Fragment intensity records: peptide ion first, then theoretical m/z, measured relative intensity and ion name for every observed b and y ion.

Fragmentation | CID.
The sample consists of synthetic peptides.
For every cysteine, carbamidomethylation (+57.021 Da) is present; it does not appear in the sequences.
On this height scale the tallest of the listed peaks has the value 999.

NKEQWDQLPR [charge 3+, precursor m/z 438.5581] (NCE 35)
136.589 10 y2++
175.119 60 y1
193.132 30 y3++
243.145 30 b2
257.161 110 y4++
272.172 809 y2
314.674 150 y5++
343.666 250 b5++
372.188 120 b3
385.256 609 y3
401.180 999 b6++
407.714 100 y6++
465.209 380 b7++
471.743 80 y7++
500.246 170 b4
513.314 999 y4
521.751 460 b8++
536.265 30 y8++
570.278 20 b9++
600.312 110 y9++
628.341 150 y5
686.326 140 b5
801.353 80 b6
814.421 10 y6
929.411 30 b7

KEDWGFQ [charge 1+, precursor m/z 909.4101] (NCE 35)
258.145 10 b2
294.145 40 y2
351.166 20 y3
373.172 50 b3
537.246 160 y4
559.251 150 b4
616.273 130 b5
652.273 40 y5
763.341 999 b6
781.315 140 y6

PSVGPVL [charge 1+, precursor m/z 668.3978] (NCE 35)
231.170 20 y2
284.160 70 b3
328.223 470 y3
341.182 140 b4
385.245 559 y4
438.235 80 b5
484.313 659 y5
537.303 999 b6
571.345 120 y6

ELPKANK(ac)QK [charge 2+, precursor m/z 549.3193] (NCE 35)
243.134 20 b2
379.730 20 y6++
428.256 999 y7++
445.277 10 y3
484.798 120 y8++
539.319 20 b5
559.320 40 y4
630.357 110 y5
758.452 20 y6
855.505 140 y7
951.526 20 b8

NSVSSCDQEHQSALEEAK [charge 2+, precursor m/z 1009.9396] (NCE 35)
301.151 40 b3
347.193 60 y3
388.183 20 b4
475.215 20 b5
476.235 150 y4
572.720 30 b10++
589.319 230 y5
635.245 20 b6
636.749 10 b11++
660.356 250 y6
747.388 480 y7
750.272 120 b7
772.326 110 b14++
816.352 380 y14++
836.847 60 b15++
859.868 999 y15++
875.447 340 y8
878.331 70 b8
901.368 240 b16++
909.402 619 y16++
936.887 130 b17++
952.918 310 y17++
1012.506 40 y9
1141.548 230 y10
1144.432 320 b10
1269.607 320 y11
1272.491 360 b11
1359.523 120 b12
1384.634 240 y12
1430.560 150 b13
1543.644 200 b14
1544.665 280 y13
1631.697 100 y14
1672.687 200 b15
1718.729 150 y15
1801.729 220 b16
1817.797 20 y16
1872.766 40 b17

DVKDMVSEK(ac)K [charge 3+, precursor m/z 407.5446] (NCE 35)
147.113 20 y1
215.103 60 b2
267.150 320 y4++
295.136 50 b5++
317.218 80 y2
343.198 20 b3
344.670 539 b6++
388.186 250 b7++
446.261 80 y3
458.225 10 b4
503.766 270 y8++
533.293 999 y4
537.760 30 b9++
553.300 20 y9++
589.265 470 b5
632.361 20 y5
688.333 140 b6

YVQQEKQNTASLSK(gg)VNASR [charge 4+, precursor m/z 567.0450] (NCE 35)
262.151 30 y2
263.139 120 b2
273.653 10 y5++
333.188 50 y3
391.198 50 b3
394.722 30 y6++
416.562 10 y11+++
438.238 100 y7++
447.231 270 y4
452.730 30 b7++
494.780 50 y8++
497.262 180 y13+++
509.751 30 b8++
519.256 20 b4
538.296 160 y9++
539.960 60 y14+++
546.299 160 y5
560.275 30 b9++
573.815 40 y10++
582.975 40 y15+++
595.794 50 b10++
606.983 30 b15+++
624.339 90 y11++
625.661 160 y16+++
639.310 60 b11++
648.299 50 b5
668.676 999 b17+++
681.360 60 y12++
695.852 60 b12++
701.370 80 y18+++
739.368 20 b13++
745.390 10 y13++
776.394 20 b6
788.437 30 y6
860.437 20 b14++
875.469 30 y7

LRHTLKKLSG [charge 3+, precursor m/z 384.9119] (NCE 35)
163.071 182 y2
204.129 91 b3++
254.653 272 b4++
270.192 182 b2
311.195 182 b5++
323.218 182 y6++
373.742 908 y7++
375.243 91 b6++
404.250 272 y4
407.251 454 b3
439.290 182 b7++
442.272 91 y8++
495.832 545 b8++
508.299 272 b4
532.345 999 y5
621.383 91 b5
645.429 182 y6

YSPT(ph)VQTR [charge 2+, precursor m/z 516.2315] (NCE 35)
175.119 30 y1
251.103 80 b2
276.167 20 y2
342.657 120 y5++
391.184 999 y6++
404.225 120 y3
434.700 40 y7++
503.294 30 y4
628.238 20 b5
684.308 20 y5
756.296 10 b6
781.360 190 y6
868.392 10 y7

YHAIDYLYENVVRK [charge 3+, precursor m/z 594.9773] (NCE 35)
301.130 210 b2
303.214 10 y2
372.167 50 b3
402.282 40 y3
454.253 50 y7++
501.351 20 y4
510.795 10 y8++
584.769 20 b9++
615.394 60 y5
649.841 40 y10++
706.383 150 y11++
741.901 999 y12++
744.436 50 y6
763.341 40 b6
810.431 40 y13++
818.910 30 b13++
876.425 60 b7
907.500 50 y7
1039.488 10 b8

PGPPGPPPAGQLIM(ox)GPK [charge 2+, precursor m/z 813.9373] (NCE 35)
406.208 30 b5
503.261 20 b6
611.337 20 y12++
639.847 30 y13++
674.391 10 y6
688.374 30 y14++
736.900 999 y15++
765.411 90 y16++
768.404 20 b9
859.471 20 y8
953.484 10 b11
1027.560 10 y10
1124.613 30 y11
1179.652 20 b13
1221.666 90 y12
1278.688 30 y13
1375.740 60 y14

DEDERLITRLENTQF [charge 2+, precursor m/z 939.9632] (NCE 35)
645.247 20 b5
685.849 70 b11++
695.894 120 y11++
742.871 30 b12++
751.362 160 y6
760.415 999 y12++
793.394 30 b13++
817.928 140 y13++
857.424 90 b14++
871.416 30 b7
882.450 490 y14++
907.463 30 y7
1008.511 30 y8
1121.595 30 y9
1234.679 60 y10